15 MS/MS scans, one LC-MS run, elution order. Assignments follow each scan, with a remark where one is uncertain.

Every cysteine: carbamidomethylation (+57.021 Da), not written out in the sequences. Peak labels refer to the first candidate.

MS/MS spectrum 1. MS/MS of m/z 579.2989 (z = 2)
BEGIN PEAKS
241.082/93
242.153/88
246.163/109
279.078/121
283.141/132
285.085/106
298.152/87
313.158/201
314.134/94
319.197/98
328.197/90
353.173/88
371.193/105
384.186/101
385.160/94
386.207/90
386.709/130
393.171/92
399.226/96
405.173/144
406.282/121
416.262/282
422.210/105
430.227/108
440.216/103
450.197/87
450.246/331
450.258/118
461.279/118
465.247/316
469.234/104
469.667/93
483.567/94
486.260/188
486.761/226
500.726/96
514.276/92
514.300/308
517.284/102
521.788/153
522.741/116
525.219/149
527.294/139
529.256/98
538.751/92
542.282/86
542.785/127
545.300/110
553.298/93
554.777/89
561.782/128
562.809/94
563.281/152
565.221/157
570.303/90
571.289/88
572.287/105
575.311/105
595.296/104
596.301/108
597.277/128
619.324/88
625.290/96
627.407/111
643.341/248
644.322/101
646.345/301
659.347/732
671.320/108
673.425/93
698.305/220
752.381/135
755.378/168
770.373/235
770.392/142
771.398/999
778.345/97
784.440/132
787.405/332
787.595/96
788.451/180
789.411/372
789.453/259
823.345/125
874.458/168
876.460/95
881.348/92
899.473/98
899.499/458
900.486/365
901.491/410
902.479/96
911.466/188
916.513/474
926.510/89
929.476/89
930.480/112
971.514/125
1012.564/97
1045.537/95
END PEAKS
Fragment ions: y5 at 659.35, y7 iso1 at 901.49, y7 at 900.49, y6 at 787.41, y3 at 416.26, y6-NH3 at 770.37, y4-H2O at 527.29, y4 at 545.30, b3 at 371.19, b2-NH3 at 241.08
Peptide: EQLQNEIQR
Match confidence: 85%
Runners-up: something unlisted, probability 15%
Formula: C47H80N16O18; Bonds covered: 5 of 8; Precursor neutral mass: 1156.583 Da

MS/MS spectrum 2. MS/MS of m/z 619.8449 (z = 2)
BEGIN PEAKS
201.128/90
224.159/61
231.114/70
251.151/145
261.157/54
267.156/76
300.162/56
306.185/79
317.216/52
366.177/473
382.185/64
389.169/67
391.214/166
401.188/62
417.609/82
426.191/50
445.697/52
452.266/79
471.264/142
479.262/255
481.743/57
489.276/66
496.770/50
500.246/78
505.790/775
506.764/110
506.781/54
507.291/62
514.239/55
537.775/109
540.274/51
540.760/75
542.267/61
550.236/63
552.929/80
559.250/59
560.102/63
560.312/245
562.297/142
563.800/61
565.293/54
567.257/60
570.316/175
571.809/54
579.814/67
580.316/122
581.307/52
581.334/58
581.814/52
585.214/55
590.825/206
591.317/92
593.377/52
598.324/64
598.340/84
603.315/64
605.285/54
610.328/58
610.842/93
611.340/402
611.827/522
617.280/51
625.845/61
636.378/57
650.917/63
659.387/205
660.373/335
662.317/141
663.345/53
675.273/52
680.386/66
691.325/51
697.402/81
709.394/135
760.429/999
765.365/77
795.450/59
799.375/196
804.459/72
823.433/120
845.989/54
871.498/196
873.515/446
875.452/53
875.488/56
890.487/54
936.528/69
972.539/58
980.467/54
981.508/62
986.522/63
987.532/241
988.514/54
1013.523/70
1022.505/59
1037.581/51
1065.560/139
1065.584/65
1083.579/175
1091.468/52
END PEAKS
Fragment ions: y8 at 760.43, y10++ at 505.79, b3 at 366.18, y9 at 873.52, precursor-NH3++ at 611.34, b4 at 479.26, y6 at 560.31, y7 at 659.39, y11++ at 570.32, b5-H2O at 562.30, y5-H2O at 471.26, b5 at 580.32, precursor-H2O++ at 610.84, y5 at 489.28
Peptide: VEHLTVAVTGGR
Match confidence: 95%
Runners-up: none found
Formula: C53H91N17O17; Bonds covered: 7 of 11; Precursor neutral mass: 1237.675 Da

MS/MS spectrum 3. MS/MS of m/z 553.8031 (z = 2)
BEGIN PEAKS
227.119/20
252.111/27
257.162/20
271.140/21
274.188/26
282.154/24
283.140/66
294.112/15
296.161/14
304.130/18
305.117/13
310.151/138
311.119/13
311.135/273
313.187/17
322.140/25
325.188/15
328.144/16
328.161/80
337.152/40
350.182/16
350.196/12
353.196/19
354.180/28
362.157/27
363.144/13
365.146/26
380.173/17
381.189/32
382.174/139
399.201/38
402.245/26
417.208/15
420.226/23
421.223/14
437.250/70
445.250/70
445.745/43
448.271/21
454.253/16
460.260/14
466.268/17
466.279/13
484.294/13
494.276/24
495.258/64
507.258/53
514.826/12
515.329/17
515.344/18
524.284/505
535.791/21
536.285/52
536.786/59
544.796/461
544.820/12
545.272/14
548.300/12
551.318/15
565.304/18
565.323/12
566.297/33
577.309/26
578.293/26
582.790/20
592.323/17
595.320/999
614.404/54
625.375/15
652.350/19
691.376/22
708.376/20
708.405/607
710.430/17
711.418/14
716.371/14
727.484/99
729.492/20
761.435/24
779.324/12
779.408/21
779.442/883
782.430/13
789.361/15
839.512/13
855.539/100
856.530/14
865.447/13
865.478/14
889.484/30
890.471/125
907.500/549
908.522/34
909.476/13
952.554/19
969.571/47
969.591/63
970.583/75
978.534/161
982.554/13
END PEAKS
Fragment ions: y6 at 779.44, y5 at 708.41, y7 at 907.50, precursor-H2O++ at 544.80, b3-NH3 at 311.14, y8 at 978.53, b4-NH3 at 382.17, b3-H2O at 310.15, y7-NH3 at 890.47, b3 at 328.16, y7-H2O++ at 445.25, y7-NH3++ at 445.75, b4 at 399.20, b4-H2O at 381.19, y7-H2O at 889.48, y6-H2O at 761.44, y5-NH3 at 691.38, AQA internal at 271.14, y7++ at 454.25
Peptide: QAQAKEYIR
Match confidence: 65%
Runners-up: something unlisted, probability 35%
Precursor neutral mass: 1105.592 Da

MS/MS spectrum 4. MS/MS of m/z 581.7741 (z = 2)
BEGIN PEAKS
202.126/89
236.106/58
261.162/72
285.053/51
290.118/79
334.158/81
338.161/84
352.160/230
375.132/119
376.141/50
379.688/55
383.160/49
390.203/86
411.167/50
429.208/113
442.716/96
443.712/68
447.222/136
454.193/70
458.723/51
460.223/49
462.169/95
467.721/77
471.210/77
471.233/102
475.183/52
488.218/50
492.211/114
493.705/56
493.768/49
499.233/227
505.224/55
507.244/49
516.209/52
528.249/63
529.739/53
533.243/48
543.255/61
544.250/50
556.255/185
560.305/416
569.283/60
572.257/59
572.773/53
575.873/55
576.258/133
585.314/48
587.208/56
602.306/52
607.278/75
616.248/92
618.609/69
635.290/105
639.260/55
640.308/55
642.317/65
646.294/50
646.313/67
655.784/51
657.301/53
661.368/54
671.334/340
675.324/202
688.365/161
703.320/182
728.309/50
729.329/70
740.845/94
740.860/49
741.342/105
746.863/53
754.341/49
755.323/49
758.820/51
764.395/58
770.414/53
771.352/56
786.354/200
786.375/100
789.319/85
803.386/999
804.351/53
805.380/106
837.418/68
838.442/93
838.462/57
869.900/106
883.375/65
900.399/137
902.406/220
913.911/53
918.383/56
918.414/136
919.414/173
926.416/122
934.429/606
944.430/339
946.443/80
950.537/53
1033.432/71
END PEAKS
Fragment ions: y8 at 803.39, y9 at 934.43, y6 at 560.31, y7-NH3 at 671.33, b8 at 902.41, y8-NH3 at 786.35, y7 at 688.37, y5 at 447.22, MDQ internal at 375.13, y5-H2O at 429.21, y4 at 390.20, y9++ at 467.72, precursor-H2O++ at 572.77, b4 at 475.18, LMDQ internal at 488.22
Peptide: DLMDQLGEGGK
Match confidence: 98%
Runners-up: none found
Formula: C47H79N13O19S; Bonds covered: 7 of 10; Precursor neutral mass: 1161.534 Da

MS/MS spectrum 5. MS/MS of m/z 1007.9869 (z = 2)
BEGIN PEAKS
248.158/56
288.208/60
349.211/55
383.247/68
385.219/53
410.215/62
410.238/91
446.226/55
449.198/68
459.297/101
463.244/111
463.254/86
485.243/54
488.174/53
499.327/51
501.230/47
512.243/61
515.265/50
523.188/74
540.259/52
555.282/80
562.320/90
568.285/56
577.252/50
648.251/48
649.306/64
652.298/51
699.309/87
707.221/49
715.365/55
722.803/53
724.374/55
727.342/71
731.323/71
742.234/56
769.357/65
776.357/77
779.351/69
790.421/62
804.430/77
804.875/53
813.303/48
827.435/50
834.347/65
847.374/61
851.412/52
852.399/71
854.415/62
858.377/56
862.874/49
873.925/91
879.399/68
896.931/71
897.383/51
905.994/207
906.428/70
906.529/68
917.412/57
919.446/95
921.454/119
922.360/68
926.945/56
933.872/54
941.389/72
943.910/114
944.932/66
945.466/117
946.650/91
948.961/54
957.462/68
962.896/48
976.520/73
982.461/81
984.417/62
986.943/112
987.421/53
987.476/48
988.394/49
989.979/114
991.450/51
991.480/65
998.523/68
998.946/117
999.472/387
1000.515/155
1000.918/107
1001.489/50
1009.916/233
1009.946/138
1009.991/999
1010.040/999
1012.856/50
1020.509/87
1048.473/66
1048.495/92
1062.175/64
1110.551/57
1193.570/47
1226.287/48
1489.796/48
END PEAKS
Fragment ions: precursor-NH3++ at 999.47, b7 at 919.45, b8 at 1048.50, y5 at 562.32, a8 at 1020.51, y4 at 463.25, y7 at 804.43, b11++ at 727.34, b6 at 790.42, y2 at 248.16, y3 at 349.21, y4-NH3 at 446.23, b3 at 385.22, y9-NH3++ at 540.26, b9-H2O at 1193.57
Peptide: RLDEYLEEYNQVNTTK
Match confidence: 85%
Runners-up: something unlisted, probability 15%
Formula: C87H135N23O32; Bonds covered: 9 of 15; Precursor neutral mass: 2013.959 Da

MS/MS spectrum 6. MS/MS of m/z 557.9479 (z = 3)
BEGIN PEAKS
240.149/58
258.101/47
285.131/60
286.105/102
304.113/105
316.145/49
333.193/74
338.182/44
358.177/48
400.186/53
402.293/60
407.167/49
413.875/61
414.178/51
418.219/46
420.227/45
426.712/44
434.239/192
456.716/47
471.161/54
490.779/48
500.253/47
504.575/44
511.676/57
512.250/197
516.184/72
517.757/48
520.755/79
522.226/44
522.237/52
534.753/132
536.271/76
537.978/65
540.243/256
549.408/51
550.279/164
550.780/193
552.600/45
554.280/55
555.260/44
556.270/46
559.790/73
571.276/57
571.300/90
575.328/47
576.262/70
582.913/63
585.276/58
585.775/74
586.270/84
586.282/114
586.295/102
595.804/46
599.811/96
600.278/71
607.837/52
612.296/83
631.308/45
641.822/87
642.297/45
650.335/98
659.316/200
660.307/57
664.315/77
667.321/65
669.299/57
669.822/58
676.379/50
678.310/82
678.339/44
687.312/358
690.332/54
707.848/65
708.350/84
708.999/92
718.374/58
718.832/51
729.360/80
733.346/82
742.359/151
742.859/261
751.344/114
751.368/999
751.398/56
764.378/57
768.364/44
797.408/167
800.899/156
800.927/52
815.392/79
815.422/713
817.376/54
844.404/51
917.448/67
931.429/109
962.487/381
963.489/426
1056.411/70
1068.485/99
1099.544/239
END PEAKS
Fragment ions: -
Peptide: not identified
Precursor neutral mass: 1670.822 Da

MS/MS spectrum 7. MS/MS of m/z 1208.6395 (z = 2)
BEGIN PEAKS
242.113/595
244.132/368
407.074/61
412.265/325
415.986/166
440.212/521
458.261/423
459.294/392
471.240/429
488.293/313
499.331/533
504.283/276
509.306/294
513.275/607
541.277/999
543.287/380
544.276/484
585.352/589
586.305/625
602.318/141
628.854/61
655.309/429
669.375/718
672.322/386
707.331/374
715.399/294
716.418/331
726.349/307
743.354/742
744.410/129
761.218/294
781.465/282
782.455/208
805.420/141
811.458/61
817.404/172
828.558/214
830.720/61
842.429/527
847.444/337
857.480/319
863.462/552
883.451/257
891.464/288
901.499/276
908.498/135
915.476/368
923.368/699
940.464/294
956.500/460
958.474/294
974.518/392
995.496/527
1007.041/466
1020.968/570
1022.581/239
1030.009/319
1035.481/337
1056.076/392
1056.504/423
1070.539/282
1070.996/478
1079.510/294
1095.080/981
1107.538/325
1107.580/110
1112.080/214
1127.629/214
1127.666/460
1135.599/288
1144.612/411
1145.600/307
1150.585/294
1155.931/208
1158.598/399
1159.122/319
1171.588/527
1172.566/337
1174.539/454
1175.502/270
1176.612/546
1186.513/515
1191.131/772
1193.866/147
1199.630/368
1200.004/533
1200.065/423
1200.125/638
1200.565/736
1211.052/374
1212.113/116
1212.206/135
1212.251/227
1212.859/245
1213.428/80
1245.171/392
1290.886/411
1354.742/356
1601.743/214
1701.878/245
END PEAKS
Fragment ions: -
Peptide: unassigned
Precursor neutral mass: 2415.264 Da

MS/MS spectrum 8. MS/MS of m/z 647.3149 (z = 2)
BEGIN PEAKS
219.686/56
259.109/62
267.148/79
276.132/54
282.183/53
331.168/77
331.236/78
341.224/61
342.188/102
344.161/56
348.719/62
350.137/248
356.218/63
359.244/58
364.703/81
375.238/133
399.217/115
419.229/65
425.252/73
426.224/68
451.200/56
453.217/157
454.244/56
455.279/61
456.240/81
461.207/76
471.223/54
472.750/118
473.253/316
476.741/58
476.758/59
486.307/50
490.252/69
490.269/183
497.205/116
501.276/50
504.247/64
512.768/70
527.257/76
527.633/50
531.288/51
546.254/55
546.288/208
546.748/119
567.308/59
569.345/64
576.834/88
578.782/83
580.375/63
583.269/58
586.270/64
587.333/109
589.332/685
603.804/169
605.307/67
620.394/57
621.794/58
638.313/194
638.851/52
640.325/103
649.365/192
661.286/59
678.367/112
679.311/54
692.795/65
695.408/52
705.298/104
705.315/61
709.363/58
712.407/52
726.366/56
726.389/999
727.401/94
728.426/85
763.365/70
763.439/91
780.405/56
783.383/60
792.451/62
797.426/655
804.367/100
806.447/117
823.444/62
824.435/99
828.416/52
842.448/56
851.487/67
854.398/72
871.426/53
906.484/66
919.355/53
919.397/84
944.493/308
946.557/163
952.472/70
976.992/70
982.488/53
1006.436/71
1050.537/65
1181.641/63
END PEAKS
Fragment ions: -
Peptide: unknown
Precursor neutral mass: 1292.615 Da

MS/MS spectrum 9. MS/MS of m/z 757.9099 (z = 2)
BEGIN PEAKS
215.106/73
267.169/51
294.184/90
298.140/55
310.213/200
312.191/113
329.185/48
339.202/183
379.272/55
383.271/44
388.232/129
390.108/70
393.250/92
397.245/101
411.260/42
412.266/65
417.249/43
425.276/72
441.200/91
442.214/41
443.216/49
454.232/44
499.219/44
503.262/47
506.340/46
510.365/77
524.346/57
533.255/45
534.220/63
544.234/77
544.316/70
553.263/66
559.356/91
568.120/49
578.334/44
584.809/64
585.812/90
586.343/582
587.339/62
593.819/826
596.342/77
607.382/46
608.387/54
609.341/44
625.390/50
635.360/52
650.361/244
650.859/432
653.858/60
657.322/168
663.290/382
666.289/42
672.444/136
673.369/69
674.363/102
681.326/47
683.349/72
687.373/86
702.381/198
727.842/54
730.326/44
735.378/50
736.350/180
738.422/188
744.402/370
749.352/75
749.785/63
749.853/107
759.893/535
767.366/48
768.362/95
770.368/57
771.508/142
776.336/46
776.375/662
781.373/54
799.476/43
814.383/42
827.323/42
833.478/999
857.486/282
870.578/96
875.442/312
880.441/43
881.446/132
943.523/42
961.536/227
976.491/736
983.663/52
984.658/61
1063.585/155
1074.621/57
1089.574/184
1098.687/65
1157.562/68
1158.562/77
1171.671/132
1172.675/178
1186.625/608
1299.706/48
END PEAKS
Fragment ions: y7 at 833.48, y10++ at 586.34, y11++ at 650.86, y8 at 961.54, y10 iso1 at 1172.68, y10 at 1171.67, b4 at 441.20, b2 at 215.11, y9 at 1074.62, y7++ at 417.25, y8-H2O at 943.52
Peptide: DVEPLQPAEYILK
Match confidence: 70%
Runners-up: something unlisted, probability 30%
Precursor neutral mass: 1513.805 Da
Likely also present: ITLPITVICDNVR (2+, m/z 757.43): y3 at 388.23, b4 at 425.28, y4 at 503.26, y5 at 663.29, y6 at 776.38, y7 at 875.44, y8 at 976.49, y9 at 1089.57, y10 at 1186.63, y11 at 1299.71

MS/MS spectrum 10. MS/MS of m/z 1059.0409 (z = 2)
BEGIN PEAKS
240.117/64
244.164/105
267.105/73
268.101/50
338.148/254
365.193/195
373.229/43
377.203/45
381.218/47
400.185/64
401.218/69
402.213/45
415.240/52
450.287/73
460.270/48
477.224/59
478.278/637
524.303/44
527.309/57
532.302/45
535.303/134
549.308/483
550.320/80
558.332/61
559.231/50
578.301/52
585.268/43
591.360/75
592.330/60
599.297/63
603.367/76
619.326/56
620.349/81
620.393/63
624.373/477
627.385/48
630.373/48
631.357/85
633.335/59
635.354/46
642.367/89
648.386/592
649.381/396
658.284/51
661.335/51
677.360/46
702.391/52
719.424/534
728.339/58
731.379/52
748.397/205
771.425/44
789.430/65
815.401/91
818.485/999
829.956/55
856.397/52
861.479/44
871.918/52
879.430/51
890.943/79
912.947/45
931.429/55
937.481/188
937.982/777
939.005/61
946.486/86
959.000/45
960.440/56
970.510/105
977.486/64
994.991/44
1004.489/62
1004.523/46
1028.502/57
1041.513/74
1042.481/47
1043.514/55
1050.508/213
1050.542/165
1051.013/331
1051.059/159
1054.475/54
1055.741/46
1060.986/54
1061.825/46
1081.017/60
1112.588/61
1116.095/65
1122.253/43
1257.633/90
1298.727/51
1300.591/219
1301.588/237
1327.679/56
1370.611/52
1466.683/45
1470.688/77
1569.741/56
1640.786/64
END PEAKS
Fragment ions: precursor-NH3++ at 1050.54, y2 at 244.16, y13 at 1257.63, b6 at 642.37, b7 at 789.43, b10 at 1004.52, b7-H2O at 771.43
Peptide: LQPVGFFAGSAAMDVPPSTPK
Match confidence: 35%
Runners-up: something unlisted, probability 65%
Precursor neutral mass: 2116.067 Da

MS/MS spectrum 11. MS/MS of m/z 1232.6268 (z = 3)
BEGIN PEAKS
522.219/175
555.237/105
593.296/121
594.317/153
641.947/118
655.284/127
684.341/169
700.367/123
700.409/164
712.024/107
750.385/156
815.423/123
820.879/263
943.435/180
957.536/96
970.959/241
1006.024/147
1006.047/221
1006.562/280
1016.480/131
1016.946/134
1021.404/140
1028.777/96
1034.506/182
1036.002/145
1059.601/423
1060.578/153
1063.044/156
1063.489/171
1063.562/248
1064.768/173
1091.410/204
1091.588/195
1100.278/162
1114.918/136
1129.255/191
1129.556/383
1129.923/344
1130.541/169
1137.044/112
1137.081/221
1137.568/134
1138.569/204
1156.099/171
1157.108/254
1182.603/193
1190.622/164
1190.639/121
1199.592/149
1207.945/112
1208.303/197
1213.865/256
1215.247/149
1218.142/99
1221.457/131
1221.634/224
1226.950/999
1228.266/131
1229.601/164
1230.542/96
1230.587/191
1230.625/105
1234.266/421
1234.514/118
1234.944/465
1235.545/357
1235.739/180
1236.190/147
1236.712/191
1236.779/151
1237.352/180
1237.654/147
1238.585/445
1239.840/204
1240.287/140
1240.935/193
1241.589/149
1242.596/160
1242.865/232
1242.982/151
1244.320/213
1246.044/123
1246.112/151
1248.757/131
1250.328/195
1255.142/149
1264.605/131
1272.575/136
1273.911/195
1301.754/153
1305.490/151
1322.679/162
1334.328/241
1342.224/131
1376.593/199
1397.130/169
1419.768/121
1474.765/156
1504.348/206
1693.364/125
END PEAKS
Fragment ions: -
Peptide: unidentified
Precursor neutral mass: 3694.859 Da

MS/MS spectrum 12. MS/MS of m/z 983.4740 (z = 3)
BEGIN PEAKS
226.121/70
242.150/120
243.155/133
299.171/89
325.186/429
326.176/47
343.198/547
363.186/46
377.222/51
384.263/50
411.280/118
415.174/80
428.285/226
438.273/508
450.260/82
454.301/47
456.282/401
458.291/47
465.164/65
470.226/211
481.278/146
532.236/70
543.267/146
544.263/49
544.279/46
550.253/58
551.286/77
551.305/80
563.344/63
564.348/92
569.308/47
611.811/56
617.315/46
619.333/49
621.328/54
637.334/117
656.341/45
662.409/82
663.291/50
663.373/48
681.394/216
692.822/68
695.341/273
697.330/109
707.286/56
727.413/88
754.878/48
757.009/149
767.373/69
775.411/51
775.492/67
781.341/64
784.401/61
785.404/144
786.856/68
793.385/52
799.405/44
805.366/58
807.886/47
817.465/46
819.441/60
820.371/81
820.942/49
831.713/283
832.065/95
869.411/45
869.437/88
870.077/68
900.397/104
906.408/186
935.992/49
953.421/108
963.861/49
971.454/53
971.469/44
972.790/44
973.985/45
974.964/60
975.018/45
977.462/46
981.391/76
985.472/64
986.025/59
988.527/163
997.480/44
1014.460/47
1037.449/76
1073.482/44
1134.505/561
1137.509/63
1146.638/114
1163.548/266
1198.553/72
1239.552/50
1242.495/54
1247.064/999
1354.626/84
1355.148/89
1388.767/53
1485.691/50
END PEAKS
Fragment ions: -
Peptide: unidentified
Precursor neutral mass: 2947.400 Da
Part of the spectrum fits: YEDGIEINEQIVITTTK (2+, m/z 983.51): b4 at 465.16, y5 at 563.34, y6 at 662.41, b6 at 707.29, y7 at 775.49, b7 at 820.37, y10 at 1146.64, y12 at 1388.77

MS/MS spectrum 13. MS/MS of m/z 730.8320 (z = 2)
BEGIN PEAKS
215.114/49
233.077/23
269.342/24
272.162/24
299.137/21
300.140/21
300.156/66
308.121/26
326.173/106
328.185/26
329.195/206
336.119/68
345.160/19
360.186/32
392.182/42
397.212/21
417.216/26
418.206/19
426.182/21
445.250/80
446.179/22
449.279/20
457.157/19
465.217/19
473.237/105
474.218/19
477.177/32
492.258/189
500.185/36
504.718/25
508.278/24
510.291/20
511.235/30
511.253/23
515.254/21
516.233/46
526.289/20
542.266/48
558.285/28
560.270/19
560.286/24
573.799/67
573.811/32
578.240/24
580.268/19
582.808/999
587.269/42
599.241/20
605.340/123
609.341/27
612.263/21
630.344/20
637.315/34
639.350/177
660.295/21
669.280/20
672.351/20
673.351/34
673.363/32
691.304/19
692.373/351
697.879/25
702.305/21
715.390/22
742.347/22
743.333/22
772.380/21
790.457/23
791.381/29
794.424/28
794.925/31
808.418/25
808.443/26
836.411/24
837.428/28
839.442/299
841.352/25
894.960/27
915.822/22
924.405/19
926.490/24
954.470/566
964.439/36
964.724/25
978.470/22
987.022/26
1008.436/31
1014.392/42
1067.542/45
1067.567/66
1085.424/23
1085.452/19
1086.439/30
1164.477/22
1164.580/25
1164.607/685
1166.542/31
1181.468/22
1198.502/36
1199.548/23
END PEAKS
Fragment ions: -
Peptide: no peptide assigned
Precursor neutral mass: 1459.649 Da

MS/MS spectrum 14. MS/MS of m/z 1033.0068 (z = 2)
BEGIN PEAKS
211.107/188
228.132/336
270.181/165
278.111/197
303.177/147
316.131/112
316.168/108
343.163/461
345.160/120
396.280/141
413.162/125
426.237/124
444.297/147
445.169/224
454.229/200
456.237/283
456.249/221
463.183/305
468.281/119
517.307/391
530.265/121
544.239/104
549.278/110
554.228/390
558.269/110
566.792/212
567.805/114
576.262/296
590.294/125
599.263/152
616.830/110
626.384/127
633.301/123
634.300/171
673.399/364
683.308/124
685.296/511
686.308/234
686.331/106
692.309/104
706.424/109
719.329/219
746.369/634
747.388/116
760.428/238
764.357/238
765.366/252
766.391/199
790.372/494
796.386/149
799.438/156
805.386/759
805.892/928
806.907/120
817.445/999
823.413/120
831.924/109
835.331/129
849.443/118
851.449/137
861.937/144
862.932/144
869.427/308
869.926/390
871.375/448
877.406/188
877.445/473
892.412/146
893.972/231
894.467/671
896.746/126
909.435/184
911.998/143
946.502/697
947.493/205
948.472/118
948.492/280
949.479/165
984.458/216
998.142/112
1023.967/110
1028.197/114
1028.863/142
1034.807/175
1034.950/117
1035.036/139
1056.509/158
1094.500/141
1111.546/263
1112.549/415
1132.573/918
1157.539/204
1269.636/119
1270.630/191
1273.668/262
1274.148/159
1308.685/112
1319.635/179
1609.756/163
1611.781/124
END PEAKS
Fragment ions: y13++ iso1 at 805.89, y13++ at 805.39, y5 at 685.30, b3 at 343.16, y6 at 871.38, b2 at 228.13, b4 at 456.25, y7 at 984.46, b2-NH3 at 211.11, y13 at 1609.76, b7 at 796.39, y14++ at 861.94, y10 at 1269.64
Peptide: NLDIPNELTALWAYM[+15.9949]ER
Match confidence: 90%
Runners-up: none found
Formula: C92H141N23O29S; Bonds covered: 7 of 16; Precursor neutral mass: 2063.999 Da

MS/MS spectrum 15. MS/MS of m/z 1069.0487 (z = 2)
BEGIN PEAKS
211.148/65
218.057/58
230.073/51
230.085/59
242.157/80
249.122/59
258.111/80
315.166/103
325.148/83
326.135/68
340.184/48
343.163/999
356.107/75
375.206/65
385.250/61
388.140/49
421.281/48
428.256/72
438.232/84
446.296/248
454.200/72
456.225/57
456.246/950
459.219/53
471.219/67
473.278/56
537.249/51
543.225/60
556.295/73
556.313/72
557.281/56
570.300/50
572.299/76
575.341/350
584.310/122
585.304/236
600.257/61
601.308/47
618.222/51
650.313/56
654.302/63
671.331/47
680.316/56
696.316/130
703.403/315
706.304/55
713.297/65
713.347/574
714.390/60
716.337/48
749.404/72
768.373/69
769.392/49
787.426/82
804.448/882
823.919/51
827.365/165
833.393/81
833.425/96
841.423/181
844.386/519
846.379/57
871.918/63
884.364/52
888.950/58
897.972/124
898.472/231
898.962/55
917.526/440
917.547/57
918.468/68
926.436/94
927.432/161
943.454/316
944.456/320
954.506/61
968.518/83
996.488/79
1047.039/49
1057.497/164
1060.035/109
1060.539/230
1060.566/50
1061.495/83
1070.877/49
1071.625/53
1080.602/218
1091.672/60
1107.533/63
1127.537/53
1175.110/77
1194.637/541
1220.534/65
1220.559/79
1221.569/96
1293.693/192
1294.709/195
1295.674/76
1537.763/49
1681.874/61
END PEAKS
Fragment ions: -
Peptide: no peptide assigned
Precursor neutral mass: 2136.083 Da

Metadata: Origin (species): Adineta vaga. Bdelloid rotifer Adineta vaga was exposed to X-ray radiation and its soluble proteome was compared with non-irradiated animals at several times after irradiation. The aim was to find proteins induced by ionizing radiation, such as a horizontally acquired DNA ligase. Digestion: trypsin. These spectra were measured on timsTOF Pro.